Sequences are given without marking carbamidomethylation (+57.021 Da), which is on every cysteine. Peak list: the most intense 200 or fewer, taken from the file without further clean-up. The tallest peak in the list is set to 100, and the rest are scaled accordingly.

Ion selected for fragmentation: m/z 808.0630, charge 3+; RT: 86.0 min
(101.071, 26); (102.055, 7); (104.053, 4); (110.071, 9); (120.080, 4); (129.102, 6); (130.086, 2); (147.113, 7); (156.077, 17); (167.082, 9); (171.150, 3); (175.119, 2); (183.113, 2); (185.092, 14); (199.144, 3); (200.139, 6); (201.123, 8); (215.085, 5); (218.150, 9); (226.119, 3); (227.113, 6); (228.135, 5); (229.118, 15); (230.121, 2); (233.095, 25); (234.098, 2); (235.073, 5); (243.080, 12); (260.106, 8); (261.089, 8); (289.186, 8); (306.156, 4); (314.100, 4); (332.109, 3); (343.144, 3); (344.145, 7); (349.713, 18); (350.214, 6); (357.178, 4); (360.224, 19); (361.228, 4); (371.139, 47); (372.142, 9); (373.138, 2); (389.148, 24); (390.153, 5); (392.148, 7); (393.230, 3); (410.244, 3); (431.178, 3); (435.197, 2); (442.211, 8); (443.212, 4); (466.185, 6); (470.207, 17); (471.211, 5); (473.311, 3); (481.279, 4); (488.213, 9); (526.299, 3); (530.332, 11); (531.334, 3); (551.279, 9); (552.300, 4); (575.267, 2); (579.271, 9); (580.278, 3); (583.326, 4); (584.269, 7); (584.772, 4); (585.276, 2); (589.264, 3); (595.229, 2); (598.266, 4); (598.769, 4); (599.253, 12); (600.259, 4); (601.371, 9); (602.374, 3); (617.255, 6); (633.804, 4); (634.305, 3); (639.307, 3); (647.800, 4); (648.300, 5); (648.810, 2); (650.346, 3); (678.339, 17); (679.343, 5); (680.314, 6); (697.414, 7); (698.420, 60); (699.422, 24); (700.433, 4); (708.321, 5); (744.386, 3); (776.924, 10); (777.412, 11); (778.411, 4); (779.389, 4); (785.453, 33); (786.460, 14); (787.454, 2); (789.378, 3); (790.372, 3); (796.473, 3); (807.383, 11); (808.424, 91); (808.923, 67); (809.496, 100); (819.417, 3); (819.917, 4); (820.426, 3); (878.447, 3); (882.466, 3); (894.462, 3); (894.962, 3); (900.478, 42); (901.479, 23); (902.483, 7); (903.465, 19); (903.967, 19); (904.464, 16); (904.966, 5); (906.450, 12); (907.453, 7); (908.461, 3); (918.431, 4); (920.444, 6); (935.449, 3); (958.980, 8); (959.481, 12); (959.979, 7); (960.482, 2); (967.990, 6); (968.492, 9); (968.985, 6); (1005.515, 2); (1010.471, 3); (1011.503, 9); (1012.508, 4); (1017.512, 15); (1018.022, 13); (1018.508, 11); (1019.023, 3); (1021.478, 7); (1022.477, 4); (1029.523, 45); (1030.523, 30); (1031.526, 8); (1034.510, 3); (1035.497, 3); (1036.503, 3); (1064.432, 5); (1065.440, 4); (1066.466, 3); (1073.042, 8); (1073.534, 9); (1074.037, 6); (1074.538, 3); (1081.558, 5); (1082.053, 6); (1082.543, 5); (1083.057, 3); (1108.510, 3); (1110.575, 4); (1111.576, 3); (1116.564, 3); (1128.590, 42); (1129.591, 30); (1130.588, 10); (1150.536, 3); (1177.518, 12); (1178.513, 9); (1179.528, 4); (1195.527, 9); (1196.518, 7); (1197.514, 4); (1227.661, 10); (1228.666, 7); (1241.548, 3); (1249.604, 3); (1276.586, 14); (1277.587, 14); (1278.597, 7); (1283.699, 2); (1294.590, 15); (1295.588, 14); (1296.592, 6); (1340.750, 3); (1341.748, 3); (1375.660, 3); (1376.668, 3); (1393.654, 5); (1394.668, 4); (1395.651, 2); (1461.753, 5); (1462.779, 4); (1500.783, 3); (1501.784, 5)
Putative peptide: EMQVEPAHCLVVEDSPAGIAAAK (prob. 50%) or EMQVEPAHCIVVEDSPAGIAAAK (prob. 50%)
Explained peaks under the best match:
y8	698.420
b3-H2O	371.139
y11	1029.523
y12	1128.590
y10	900.478
y9	785.453
y12+i	1129.591
y11+i	1030.523
imm(Q)	101.071
a2	233.095
b3	389.148
y8+i	699.422
y10+i	901.479
y18²⁺	903.465
y18²⁺+i	903.967
y4	360.224
y8²⁺	349.713
internal-PAHCLV	678.339
b4-H2O	470.207
y18²⁺+2i	904.464
internal-VE	229.118
y20²⁺	1017.512
b11	1294.590
b11-H2O	1276.586
b11-H2O+i	1277.587
b11+i	1295.588
y9+i	786.460
internal-SP	185.092
y20²⁺+i	1018.022
y19-NH3²⁺	959.481
b2-H2O	243.080
b5-H2O	599.253
b10-H2O	1177.518
y6	530.332
y12+2i	1130.588
y13	1227.661
imm(H)	110.071
y11-H2O	1011.503
b10-H2O+i	1178.513
y19²⁺+i	968.492
b10	1195.527
y7	601.371
b3-H2O+i	372.142
internal-SP-H2O	167.082
internal-PAHCL	579.271
y2	218.150
b4	488.213
y21-NH3²⁺	1073.042
y3	289.186
b2	261.089
internal-MQ	260.106
y19-H2O²⁺	958.980
y2-NH3	201.123
y11+2i	1031.526
y1	147.113
y19-NH3²⁺+i	959.979
b11-H2O+2i	1278.597
a1	102.055
internal-VED	344.145
y13+i	1228.666
y10+2i	902.483
y2-H2O	200.139
b11+2i	1296.592
y21²⁺+i	1082.053
y19²⁺+2i	968.985
y8²⁺+i	350.214
y19²⁺	967.990
internal-PAHC	466.185
b5	617.255
y1-H2O	129.102
b11²⁺+i	648.300
internal-PAHCLV+i	679.343
b4-H2O+i	471.211
y15+i	1501.784
b9-H2O	1064.432
internal-QV	228.135
b12	1393.654
y18²⁺+3i	904.966
b3+i	390.153
y21²⁺	1081.558
b11²⁺	647.800
y11-H2O+i	1012.508
internal-VVED	443.212
y4+i	361.228
y16²⁺+i	819.917
imm(M)	104.053
internal-EDS-H2O	314.100
internal-QVE	357.178
b10²⁺+i	598.769
b12+i	1394.668
y12-H2O	1110.575
b10²⁺	598.266
internal-PAH	306.156
b9-H2O+i	1065.440
b5-H2O+i	600.259
internal-PAGIAA	481.279
internal-VEDS	431.178
internal-PAG	226.119
y9²⁺	393.230
b12-H2O	1375.660
internal-VV-CO	171.150
y18-H2O²⁺	894.462
y15	1500.783
y16²⁺	819.417
y14	1340.750
y12-H2O+i	1111.576
internal-VV	199.144
y7+i	602.374
y14+i	1341.748
internal-EDS	332.109
y18-H2O²⁺+i	894.962
y6+i	531.334
y5	473.311
internal-PAHCL+i	580.278
y10-H2O	882.466
b12-H2O+i	1376.668
b10-H2O²⁺	589.264
a2+i	234.098
y1-NH3	130.086
internal-VE+i	230.121
y19-NH3²⁺+2i	960.482
internal-EPAH	435.197

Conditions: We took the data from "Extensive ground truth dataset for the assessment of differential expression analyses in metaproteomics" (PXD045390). The protein sample was treated with trypsin for digestion. Setup: Orbitrap Exploris 480, HCD.